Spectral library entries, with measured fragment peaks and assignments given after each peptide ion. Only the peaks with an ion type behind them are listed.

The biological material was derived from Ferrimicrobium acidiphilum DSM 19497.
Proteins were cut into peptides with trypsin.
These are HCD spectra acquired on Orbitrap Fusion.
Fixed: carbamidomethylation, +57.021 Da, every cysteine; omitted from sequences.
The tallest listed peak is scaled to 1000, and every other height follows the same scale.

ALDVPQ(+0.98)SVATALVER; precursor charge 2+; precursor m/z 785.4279
157.133(25) (a2)
185.129(37) (b2)
187.107(42) (int. SV)
197.128(25) (int. VP)
217.081(25) (int. Q(+0.98)S)
300.156(308) (b3)
371.230(163) (a4)
399.223(91) (b4)
413.203(35) (int. VPQ(+0.98)S)
421.248(34) (y8-NH3^2)
586.321(284) (y11^2)
759.438(86) (y7)
945.538(85) (y9)
1074.572(38) (y10)
1171.634(1000) (y11)
1385.724(47) (y13)
Confidence: 99%

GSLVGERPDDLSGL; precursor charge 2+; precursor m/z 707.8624
132.102(125) (y1)
145.061(100) (b2)
189.123(149) (y2)
240.134(345) (b3-H2O)
258.145(274) (b3)
276.155(103) (y3)
699.374(136) (b7)
1026.487(477) (b10)
1058.514(1000) (y10)
1139.574(334) (b11)
1157.581(257) (y11)
1226.596(175) (b12)
Confidence: 99%

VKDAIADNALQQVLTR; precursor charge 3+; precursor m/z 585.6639
175.119(55) (y1)
276.166(139) (y2)
299.688(56) (y5-H2O^2)
363.718(106) (y6-H2O^2)
389.251(263) (y3)
414.217(64) (b8^2)
429.259(58) (y7^2)
449.735(68) (b9^2)
488.320(303) (y4)
527.317(65) (b5)
598.361(69) (b6)
599.352(55) (y5-NH3)
616.377(655) (y5)
727.409(224) (y6-NH3)
744.436(1000) (y6)
827.424(167) (b8)
840.486(56) (y7-NH3)
857.520(245) (y7)
881.443(66) (b9-NH3)
898.462(467) (b9)
1011.545(127) (b10)
1139.596(50) (b11)
Confidence: 99%

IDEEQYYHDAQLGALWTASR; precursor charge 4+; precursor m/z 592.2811
159.091(323) (immonium W)
171.112(31) (int. LG)
175.118(47) (y1)
201.122(39) (a2)
229.118(88) (b2)
245.076(33) (int. DE)
262.151(44) (y2)
302.148(105) (y5-NH3^2)
310.661(110) (y5^2)
333.188(219) (y3)
358.159(35) (b3)
358.201(28) (y6-H2O^2)
374.120(27) (int. DEE)
434.236(759) (y4)
602.305(95) (y5-H2O)
603.297(33) (y5-NH3)
615.260(85) (b5)
620.316(1000) (y5)
632.763(66) (b10^2)
687.783(46) (b11-H2O^2)
688.283(51) (b11-NH3^2)
696.791(353) (b11^2)
715.385(39) (y6-H2O)
733.402(171) (y6)
744.829(36) (b12-NH3^2)
753.335(68) (b12^2)
772.838(36) (b13-H2O^2)
773.339(41) (b13-NH3^2)
778.318(47) (b6)
781.844(219) (b13^2)
804.436(60) (y7)
808.355(38) (b14-H2O^2)
817.363(81) (b14^2)
843.450(36) (y8-H2O)
861.462(94) (y8)
1264.519(90) (b10)
1392.577(163) (b11)
1633.721(79) (b14)
Confidence: 99%

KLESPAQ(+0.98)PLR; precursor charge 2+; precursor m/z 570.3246
175.120(81) (y1)
385.257(175) (y3)
458.259(89) (b4)
561.316(125) (p-H2O^2)
561.811(171) (p-NH3^2)
682.391(545) (y6)
769.424(574) (y7)
898.464(1000) (y8)
1011.548(736) (y9)
Confidence: 95%